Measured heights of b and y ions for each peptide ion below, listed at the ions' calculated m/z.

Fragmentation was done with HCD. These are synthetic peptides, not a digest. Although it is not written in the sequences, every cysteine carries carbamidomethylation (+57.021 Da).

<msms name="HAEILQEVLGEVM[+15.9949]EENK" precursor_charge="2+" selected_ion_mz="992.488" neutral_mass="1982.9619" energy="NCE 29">
<moz>147.1128 209.1033 261.1557 338.1459 390.1983 451.2299 519.2409 564.3140 666.2763 692.3726 765.3447 821.4152 894.3873 920.4836 951.4088 1033.5676 1064.4928 1090.5891 1163.5613 1219.6317 1292.6039 1318.7002 1420.6625 1465.7356 1533.7465 1775.8732</moz>
<h>8 100 33 64 10 85 18 59 26 38 26 56 10 82 62 59 41 8 28 28 28 23 31 8 31 15</h>
<annotation>"y1+" "b2+" "y2+" "b3+" "y3+" "b4+" "y4+" "b5+" "y5+" "b6+" "y6+" "b7+" "y7+" "b8+" "y8+" "b9+" "y9+" "b10+" "y10+" "b11+" "y11+" "b12+" "y12+" "b13+" "y13+" "y15+"</annotation>
</msms>

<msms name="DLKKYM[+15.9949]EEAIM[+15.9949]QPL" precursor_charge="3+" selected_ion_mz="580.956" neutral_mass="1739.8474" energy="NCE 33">
<moz>132.1019 229.1183 229.1547 357.2133 485.3082 504.2487 527.2497 562.7682 619.3103 692.8280 756.8573 1124.5293 1237.6133</moz>
<h>9 7 100 2 1 1 2 17 16 6 2 2 2</h>
<annotation>"y1+" "b2+" "y2+" "y3+" "b4+" "y4+" "b8++" "b9++" "b10++" "y11++" "b12++" "b9+" "b10+"</annotation>
</msms>

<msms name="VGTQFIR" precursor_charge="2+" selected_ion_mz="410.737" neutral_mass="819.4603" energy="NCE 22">
<moz>157.0972 175.1190 258.1448 282.1686 288.2030 332.6925 361.2032 386.2034 435.2714 533.2719 563.3300 646.3559 664.3777 721.3992</moz>
<h>25 14 9 7 11 36 3 3 55 2 39 3 38 100</h>
<annotation>"b2+" "y1+" "b3+" "y4++" "y2+" "y5++" "y6++" "b4+" "y3+" "b5+" "y4+" "b6+" "y5+" "y6+"</annotation>
</msms>

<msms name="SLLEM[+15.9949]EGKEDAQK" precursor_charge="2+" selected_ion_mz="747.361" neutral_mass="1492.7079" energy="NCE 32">
<moz>147.1128 201.1234 275.1714 314.2074 346.2085 388.2009 443.2500 452.7222 461.2354 526.2399 574.7606 590.2854 590.7612 610.2792 647.3032 703.8452 718.3730 719.3280 775.3945 904.4371 1033.4871 1051.4724 1148.5140 1180.5150 1219.5511 1293.5991 1347.6096</moz>
<h>39 100 12 39 35 2 15 1 19 19 3 22 28 3 65 9 7 4 42 31 7 30 16 26 7 13 4</h>
<annotation>"y1+" "b2+" "y2+" "b3+" "y3+" "y7++" "b4+" "y8++" "y4+" "y9++" "b10++" "b5+" "y10++" "b11++" "y11++" "y12++" "y6+" "b6+" "y7+" "y8+" "b9+" "y9+" "b10+" "y10+" "b11+" "y11+" "b12+"</annotation>
</msms>

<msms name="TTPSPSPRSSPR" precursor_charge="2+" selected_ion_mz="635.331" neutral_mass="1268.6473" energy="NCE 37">
<moz>175.1190 203.1026 272.1717 442.2408 446.2358 534.2833 584.8071 883.4744 911.4581 970.5065 1067.5592</moz>
<h>13 17 9 13 4 100 13 13 9 9 17</h>
<annotation>"y1+" "b2+" "y2+" "y8++" "y4+" "y10++" "y11++" "y8+" "b9+" "y9+" "y10+"</annotation>
</msms>

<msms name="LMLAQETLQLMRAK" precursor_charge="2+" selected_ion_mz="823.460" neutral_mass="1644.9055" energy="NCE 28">
<moz>245.1318 358.2159 374.2510 505.2915 609.3372 618.3755 644.8557 686.3542 701.3978 766.9180 787.4019 960.5659 1089.6085 1217.6671 1288.7042 1401.7882</moz>
<h>80 40 20 40 20 20 60 40 100 40 40 60 60 60 60 40</h>
<annotation>"b2+" "b3+" "y3+" "y4+" "y10++" "y5+" "y11++" "b6+" "y12++" "y13++" "b7+" "y8+" "y9+" "y10+" "y11+" "y12+"</annotation>
</msms>

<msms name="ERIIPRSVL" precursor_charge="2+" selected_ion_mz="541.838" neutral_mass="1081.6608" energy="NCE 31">
<moz>132.1019 231.1703 286.1510 383.2401 426.7561 476.2903 477.3164 512.3191 571.3562 684.4403 797.5244</moz>
<h>11 4 13 21 14 22 100 28 45 19 36</h>
<annotation>"y1+" "y2+" "b2+" "b6++" "b7++" "b8++" "y8++" "b4+" "y5+" "y6+" "y7+"</annotation>
</msms>

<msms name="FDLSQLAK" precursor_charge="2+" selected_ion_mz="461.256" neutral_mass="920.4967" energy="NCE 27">
<moz>147.1128 218.1499 263.1026 330.2080 331.2340 376.1867 459.2926 463.2187 546.3246 659.4086 774.4356</moz>
<h>7 9 51 4 9 4 8 1 51 100 73</h>
<annotation>"y1+" "y2+" "b2+" "y6++" "y3+" "b3+" "y4+" "b4+" "y5+" "y6+" "y7+"</annotation>
</msms>

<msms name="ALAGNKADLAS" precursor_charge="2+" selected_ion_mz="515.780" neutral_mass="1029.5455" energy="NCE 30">
<moz>106.0499 177.0870 185.1284 256.1656 371.1981 427.7402 604.3301 626.3621 741.3890 775.3945 846.4316 854.4730 925.5101</moz>
<h>30 30 96 15 14 5 5 8 100 30 91 65 11</h>
<annotation>"y1+" "y2+" "b2+" "b3+" "b8++" "b9++" "y6+" "b7+" "b8+" "y8+" "y9+" "b9+" "b10+"</annotation>
</msms>

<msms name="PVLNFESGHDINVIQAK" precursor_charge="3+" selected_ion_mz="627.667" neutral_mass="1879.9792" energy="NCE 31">
<moz>147.1128 197.1284 218.1499 310.2125 346.2085 424.2554 459.2926 491.2431 519.2905 548.7565 591.3173 605.2986 655.8386 662.3200 672.4039 700.3665 711.8542 729.3728 768.3963 785.4880 786.3943 787.3985 832.4255 842.9363 892.4705 900.5149 1094.5953 1181.6273</moz>
<h>47 100 27 14 22 13 16 11 18 16 15 8 8 25 20 7 13 25 19 11 33 12 8 64 19 15 5 13</h>
<annotation>"y1+" "b2+" "y2+" "b3+" "y3+" "b4+" "y4+" "b9++" "y9++" "b10++" "y11++" "b11++" "y12++" "b12++" "y6+" "b6+" "b13++" "y13++" "b14++" "y7+" "y14++" "b7+" "b15++" "y15++" "y16++" "y8+" "y10+" "y11+"</annotation>
</msms>

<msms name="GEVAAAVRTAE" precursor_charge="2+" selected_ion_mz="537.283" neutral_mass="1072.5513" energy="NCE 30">
<moz>148.0604 187.0713 219.0975 286.1397 320.1452 357.1768 428.2140 476.2463 575.3148 646.3519 717.3890 754.4206 788.4261 855.4683 887.4945 926.5054</moz>
<h>8 58 4 54 2 19 8 19 34 70 100 5 100 5 18 6</h>
<annotation>"y1+" "b2+" "y2+" "b3+" "y3+" "b4+" "b5+" "y4+" "y5+" "y6+" "y7+" "b8+" "y8+" "b9+" "y9+" "b10+"</annotation>
</msms>